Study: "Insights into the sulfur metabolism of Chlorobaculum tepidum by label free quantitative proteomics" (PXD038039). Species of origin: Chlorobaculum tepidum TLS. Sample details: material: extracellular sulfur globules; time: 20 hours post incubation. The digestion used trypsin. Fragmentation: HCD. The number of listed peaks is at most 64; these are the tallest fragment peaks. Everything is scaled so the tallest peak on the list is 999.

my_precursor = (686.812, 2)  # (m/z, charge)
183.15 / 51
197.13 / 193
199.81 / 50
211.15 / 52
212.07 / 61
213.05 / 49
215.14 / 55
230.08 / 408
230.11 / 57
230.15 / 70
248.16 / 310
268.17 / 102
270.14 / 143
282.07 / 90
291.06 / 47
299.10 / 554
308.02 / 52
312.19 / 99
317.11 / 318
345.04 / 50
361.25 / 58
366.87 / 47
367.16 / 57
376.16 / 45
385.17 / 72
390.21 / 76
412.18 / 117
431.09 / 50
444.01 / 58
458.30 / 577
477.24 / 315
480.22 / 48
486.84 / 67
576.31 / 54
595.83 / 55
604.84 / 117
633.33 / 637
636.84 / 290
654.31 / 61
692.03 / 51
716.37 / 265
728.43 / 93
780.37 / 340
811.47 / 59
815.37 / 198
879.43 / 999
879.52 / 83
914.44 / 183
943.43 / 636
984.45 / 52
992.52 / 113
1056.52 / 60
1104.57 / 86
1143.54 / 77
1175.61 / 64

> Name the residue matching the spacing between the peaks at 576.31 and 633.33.
For a gap of 57.02, the match is glycine (G), with residue mass 57.02.

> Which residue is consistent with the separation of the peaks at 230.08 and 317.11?
The spacing of 87.03 matches serine (S), whose residue mass is 87.03.

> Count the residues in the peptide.
It has 12 residues.

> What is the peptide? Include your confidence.
DNSIYM(+15.99)GVSSQR, near certain, 99%

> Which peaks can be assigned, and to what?
212.07: b2-H2O
213.05: b2-NH3
230.08: b2
299.10: b3-H2O
317.11: b3
390.21: y3
412.18: b4-H2O
477.24: y4
576.31: y5
633.33: y6
716.37: y7-CH4SO
780.37: y7
879.43: y8-CH4SO
943.43: y8
992.52: y9-CH4SO
1056.52: y9
1143.54: y10
Probable second peptide in the scan: VPATQM(+15.99)GNVPLTK, 2+, precursor 686.37. Ions: b2 197.13, y2 248.16, b3 268.17, y3 361.25, y4 458.30, y7 728.43, b8 815.37, b9 914.44, y10 1104.57, y11 1175.61